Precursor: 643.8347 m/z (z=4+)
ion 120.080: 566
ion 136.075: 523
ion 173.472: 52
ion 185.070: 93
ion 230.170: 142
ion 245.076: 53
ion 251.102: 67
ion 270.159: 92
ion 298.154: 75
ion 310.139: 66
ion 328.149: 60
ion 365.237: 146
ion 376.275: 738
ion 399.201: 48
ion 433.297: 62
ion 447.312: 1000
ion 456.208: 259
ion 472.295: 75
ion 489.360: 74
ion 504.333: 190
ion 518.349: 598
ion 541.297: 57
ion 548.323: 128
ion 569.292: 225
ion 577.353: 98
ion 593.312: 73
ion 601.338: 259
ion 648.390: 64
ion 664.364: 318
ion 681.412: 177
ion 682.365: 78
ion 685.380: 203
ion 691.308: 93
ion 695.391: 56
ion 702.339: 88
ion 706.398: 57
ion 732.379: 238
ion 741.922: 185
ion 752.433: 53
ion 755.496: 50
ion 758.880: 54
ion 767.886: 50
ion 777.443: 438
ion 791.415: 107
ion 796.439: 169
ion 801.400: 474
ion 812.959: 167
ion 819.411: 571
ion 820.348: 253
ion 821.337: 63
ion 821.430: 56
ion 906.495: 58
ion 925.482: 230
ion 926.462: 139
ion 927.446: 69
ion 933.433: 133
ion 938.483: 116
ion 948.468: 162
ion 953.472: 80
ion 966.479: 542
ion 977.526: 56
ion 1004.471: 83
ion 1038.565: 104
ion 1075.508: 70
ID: [+229.1629]-LEEMSFPTEQLIEDYAAK[+229.1629] [0.99]
Chemical formula: C110[13C]8H184N22[15N]2O37S; Monoisotopic mass: 2571.3184 Da; Share of listed intensity explained: 64%; Protein match: Pyruvate dehydrogenase E1 component subunit beta, mitochondrial (CTHT_0006350, G0RYE0); Organism: Chaetomium thermophilum; Order not fixed by the main ion series: L1-E2, P7-L11
Assignments: 376.275 y1 | 447.312 y2 | 518.349 y3 | 681.412 y4 | 796.439 y5 | 925.482 y6 | 1038.565 y7 | 472.295 b2 | 601.338 b3 | 732.379 b4 | 819.411 b5 | 966.479 b6 | 801.400 b5-H2O | 948.468 b6-H2O | 791.415 a5 | 938.483 a6 | 245.076 int. ED | 310.139 int. PTE-H2O | 328.149 int. PTE | 456.208 int. PTEQ | 569.292 int. PTEQL | 120.080 imm(F) | 136.075 imm(Y) | 230.170 tag ion

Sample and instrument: The sample was obtained from Thermochaetoides thermophila. The sample: strain: CGMCC 3.17990; material: mycelium; medium: CCM medium; time: 3 days growth; temperature: 30, 50 and 55 °C mixed in one TMT set; fraction: 12. Enzymatic digestion was performed using trypsin. Instrument: Q Exactive Plus (fragmentation by HCD).